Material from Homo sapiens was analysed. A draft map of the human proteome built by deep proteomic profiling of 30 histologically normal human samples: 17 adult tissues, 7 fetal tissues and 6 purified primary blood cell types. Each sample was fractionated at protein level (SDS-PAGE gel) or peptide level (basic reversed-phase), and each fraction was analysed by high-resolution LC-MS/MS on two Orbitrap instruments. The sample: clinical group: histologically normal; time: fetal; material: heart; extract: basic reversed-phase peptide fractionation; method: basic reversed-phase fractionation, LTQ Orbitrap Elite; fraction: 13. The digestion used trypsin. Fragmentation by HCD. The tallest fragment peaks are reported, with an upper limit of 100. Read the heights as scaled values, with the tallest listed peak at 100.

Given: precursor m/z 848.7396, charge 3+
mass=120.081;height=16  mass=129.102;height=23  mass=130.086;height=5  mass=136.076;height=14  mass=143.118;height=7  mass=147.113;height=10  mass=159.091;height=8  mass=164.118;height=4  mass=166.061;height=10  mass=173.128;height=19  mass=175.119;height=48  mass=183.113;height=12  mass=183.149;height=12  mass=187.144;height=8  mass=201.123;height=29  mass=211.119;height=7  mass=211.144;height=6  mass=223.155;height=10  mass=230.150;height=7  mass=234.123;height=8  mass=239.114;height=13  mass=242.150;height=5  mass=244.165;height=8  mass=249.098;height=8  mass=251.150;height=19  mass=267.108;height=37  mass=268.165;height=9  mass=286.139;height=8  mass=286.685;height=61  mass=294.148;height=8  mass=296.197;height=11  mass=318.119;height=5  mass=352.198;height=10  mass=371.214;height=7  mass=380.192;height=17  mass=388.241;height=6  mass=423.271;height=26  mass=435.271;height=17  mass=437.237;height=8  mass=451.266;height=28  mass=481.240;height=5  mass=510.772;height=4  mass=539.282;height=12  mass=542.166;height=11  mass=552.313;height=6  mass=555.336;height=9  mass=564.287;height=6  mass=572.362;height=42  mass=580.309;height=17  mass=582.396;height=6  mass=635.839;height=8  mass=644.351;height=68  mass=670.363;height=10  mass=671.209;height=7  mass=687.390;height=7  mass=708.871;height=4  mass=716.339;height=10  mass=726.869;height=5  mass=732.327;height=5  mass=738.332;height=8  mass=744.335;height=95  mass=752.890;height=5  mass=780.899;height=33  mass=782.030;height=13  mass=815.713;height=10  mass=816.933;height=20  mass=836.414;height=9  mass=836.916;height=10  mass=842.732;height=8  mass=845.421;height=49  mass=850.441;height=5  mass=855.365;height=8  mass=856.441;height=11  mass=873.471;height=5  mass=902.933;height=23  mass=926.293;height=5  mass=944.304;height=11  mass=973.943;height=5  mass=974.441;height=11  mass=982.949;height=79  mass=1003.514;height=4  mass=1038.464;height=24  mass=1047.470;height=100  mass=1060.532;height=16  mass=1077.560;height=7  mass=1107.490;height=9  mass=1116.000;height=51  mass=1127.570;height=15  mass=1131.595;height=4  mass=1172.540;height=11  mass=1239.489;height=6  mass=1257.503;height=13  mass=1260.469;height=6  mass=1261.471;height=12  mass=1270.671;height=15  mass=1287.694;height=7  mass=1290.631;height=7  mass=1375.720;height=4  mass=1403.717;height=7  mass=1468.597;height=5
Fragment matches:
* 175.119 = y1
* 388.241 = y3
* 572.362 = y5
* 286.685 = y5^2
* 687.390 = y6
* 873.471 = y7
* 437.237 = y7^2
* 510.772 = y8^2
* 1077.560 = y9
* 539.282 = y9^2
* 1287.694 = y11
* 644.351 = y11^2
* 708.871 = y12^2
* 780.899 = y14^2
* 845.421 = y15^2
* 902.933 = y16^2
* 982.949 = y17^2
* 1047.470 = y18^2
* 1116.000 = y19^2
* 744.335 = y19^3
* 1172.540 = y20^2
* 782.030 = y20^3
* 815.713 = y21^3
* 201.123 = b2
* 451.266 = b4
* 580.309 = b5
* 855.365 = b7
* 1257.503 = b11
* 1107.490 = b20^2
* 371.214 = y3-17
* 555.336 = y5-17
* 670.363 = y6-17
* 856.441 = y7-17
* 1003.514 = y8-17
* 1060.532 = y9-17
* 1270.671 = y11-17
* 635.839 = y11-17^2
* 836.414 = y15-18^2
* 973.943 = y17-18^2
* 974.441 = y17-17^2
* 1038.464 = y18-18^2
* 183.113 = b2-18
* 296.197 = b3-18
* 1239.489 = b11-18
* 173.128 = a2
* 423.271 = a4
* 552.313 = a5
* 842.732 = parent-18^3
* 183.149 = internal-PL-28
* 211.144 = internal-PL
* 223.155 = internal-IH-28
* 239.114 = internal-HE-28
* 242.150 = internal-ALG
* 249.098 = internal-HE-18
* 251.150 = internal-IH
* 267.108 = internal-HE
* 268.165 = internal-PLG
* 352.198 = internal-TIH
* 380.192 = internal-IHE
* 481.240 = internal-TIHE
* 542.166 = internal-HEC(+57.02)D
* 716.339 = internal-PLGFWD
* 120.081 = F immonium
* 159.091 = W immonium
* 836.916 = y15-18^2 isotope
Match: VTIHEC(+57.02)DEGSEPLGFWDALGRR
How sure: almost certain, 99%
Calculated mass: 2543.1863 Da | Intensity explained: 81% | Bonds covered: 18 of 21 | Protein match: Supervillin (SVIL, O95425) | Residues: 1961-1982 | Protein's organism: Homo sapiens | Measured neutral mass: 2543.197 Da | Residues whose order the peaks leave open: G9-S10, P12-L13, A18-L19